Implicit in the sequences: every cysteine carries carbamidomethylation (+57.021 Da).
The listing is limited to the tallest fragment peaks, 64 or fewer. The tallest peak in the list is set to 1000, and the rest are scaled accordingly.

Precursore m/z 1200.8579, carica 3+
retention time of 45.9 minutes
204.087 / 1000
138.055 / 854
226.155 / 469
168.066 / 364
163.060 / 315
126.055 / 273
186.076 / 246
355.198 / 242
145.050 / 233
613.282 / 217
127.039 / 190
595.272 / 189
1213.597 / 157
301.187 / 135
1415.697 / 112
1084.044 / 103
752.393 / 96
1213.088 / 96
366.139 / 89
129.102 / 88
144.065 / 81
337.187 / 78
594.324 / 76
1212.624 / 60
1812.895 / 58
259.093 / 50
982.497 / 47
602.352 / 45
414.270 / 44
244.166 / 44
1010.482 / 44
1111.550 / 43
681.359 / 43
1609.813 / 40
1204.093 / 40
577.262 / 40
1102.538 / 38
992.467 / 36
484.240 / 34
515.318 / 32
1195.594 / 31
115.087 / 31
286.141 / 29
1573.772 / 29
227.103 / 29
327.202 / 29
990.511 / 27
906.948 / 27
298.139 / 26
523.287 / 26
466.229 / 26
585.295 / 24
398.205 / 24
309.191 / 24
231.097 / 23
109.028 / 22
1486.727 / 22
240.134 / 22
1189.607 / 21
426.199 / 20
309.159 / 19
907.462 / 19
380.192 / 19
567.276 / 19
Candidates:
1. EEPKEPAASAPEAQAN[+1378.4757]STLGPK (confidence 90%)
Mass error: -2.8 ppm; Bonds covered: 9 of 21; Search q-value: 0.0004; Species: Mus musculus; Neutral mass: 3599.552 Da; Order not shown by the fragments: P3-K4, P6-A10, P11-N16, P21-K22
Ion assignments: 129.102 is y1-18, 138.055 is ox HexNAc fragment, 144.065 is ox HexNAc fragment, 168.066 is ox HexNAc-2H2O, 186.076 is ox HexNAc-H2O, 204.087 is ox HexNAc, 226.155 is y2-18, 227.103 is int. EP, 231.097 is a2, 240.134 is int. PAA, 244.166 is y2, 259.093 is b2, 298.139 is b5-18^2, 301.187 is y3, 337.187 is int. EPK-18, 355.198 is int. EPK, 366.139 is ox HexHexNAc, 398.205 is int. PAASA, 414.270 is y4, 426.199 is int. PEAQ, 466.229 is b4-18, 484.240 is b4, 515.318 is y5, 523.287 is int. PKEPA, 594.324 is int. PKEPAA, 595.272 is b5-18, 602.352 is y6, 613.282 is b5, 982.497 is y20^2, 992.467 is b10-18, 1010.482 is b10, 1111.550 is Y0^2, 1195.594 is y12-17, 1212.624 is y12, 1213.088 is Y1^2, 1213.597 is Y1^2 iso1, 1609.813 is y17

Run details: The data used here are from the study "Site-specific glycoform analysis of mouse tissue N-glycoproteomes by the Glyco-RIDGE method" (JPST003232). The sample was sourced from Mus musculus. The study maps site-specific N-glycoforms across six mouse tissues (kidney, liver, pancreas, spleen, stomach, testis) to compare glycan heterogeneity between tissues. It uses an MS1-based glycopeptide detection method (Glyco-RIDGE). Glycopeptides were desialylated and some were fractionated on reversed-phase (ODS) before LC-MS. Conditions of this sample: material: pancreas. The digestion used trypsin. Which instrument? LTQ Orbitrap Velos.